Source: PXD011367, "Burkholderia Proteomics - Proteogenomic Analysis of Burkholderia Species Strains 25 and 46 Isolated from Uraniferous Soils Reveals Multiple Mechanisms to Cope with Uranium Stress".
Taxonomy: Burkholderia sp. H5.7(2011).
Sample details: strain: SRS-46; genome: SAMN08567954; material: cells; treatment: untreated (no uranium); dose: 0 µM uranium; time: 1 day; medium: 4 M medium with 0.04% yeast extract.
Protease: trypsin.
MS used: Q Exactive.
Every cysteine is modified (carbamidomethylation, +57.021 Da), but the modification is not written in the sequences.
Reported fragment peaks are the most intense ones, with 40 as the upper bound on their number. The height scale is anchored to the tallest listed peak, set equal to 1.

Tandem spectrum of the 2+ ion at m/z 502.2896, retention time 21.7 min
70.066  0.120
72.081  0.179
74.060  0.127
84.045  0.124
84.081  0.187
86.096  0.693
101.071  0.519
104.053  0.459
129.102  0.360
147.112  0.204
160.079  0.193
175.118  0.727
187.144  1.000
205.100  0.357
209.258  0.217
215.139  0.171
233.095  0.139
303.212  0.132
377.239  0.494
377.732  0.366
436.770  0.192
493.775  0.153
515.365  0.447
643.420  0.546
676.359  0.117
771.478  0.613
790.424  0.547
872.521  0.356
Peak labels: immonium V = 72.081, immonium T = 74.060, immonium Q-NH3 = 84.045, immonium K-NH3 = 84.081, immonium L/I = 86.096, immonium Q = 101.071, immonium M = 104.053, y1 = 175.118, a2 = 205.100, b2 = 233.095, y2 = 303.212, y6-NH3++ = 377.732, y7++ = 436.770, parent-NH3++ = 493.775, y4 = 515.365, y5 = 643.420, y6 = 771.478, y7 = 872.521
Best match: MTQQIVKR (very strong, 99%)
Modifications: none
Molecular formula: C42H78N14O12S
Share of listed intensity explained: 65%
Bond coverage: 6 of 7
Measured neutral mass: 1002.565 Da
Order not shown by the fragments: I5-V6